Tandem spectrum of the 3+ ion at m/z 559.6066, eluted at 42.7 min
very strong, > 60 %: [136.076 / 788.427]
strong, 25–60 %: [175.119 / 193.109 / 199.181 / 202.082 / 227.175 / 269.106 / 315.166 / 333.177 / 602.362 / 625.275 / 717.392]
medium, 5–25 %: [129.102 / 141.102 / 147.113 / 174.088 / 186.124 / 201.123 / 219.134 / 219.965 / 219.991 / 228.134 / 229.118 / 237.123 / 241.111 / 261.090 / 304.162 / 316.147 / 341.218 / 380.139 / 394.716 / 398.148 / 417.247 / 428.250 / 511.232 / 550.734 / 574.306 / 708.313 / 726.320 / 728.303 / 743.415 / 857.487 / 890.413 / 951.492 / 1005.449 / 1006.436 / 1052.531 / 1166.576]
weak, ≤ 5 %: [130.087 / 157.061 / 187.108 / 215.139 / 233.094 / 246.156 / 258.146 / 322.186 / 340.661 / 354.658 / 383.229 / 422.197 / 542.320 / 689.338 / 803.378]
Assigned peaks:
mz,ion
175.12,y1 +R
304.16,y2 +E
417.25,y3 +I
602.36,y4 +K(+57.02)
717.39,y5 +D
788.43,y6 +A
394.72,y6^2
951.49,y7 +Y
1052.53,y8 +T
1166.58,y9 +N
269.11,b2 +HM
398.15,b3 +E
511.23,b4 +L
625.28,b5 +N
726.32,b6 +T
380.14,b3-H2O
708.31,b6-H2O
354.66,b6-H2O^2
241.11,a2
228.13,int(LN)
233.09,int(ME-CO)
261.09,int(ME)
428.25,int(K(+57.02)IE)
136.08,Imm-Y
Possible identities:
- HMELNTYADK(+57.02)IER: 0.90
PTMs: carbamidomethylation on K10
Elemental formula: C71H113N21O24S
Share of listed intensity explained: 52%
Source protein: Probable isocitrate dehydrogenase [NAD] subunit alpha, mitochondrial (Idh3a, Q9VWH4)
Order not shown by the fragments: H1-M2

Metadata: The specimen is from Drosophila melanogaster. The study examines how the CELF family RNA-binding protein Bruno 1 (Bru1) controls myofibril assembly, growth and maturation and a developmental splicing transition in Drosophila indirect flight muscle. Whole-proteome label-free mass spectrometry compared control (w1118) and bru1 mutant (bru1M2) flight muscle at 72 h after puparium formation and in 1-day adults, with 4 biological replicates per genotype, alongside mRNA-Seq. Recorded for this sample: material: flight muscle. The protease here was trypsin. For these measurements the instrument was Q Exactive HF and fragmentation was done by HCD.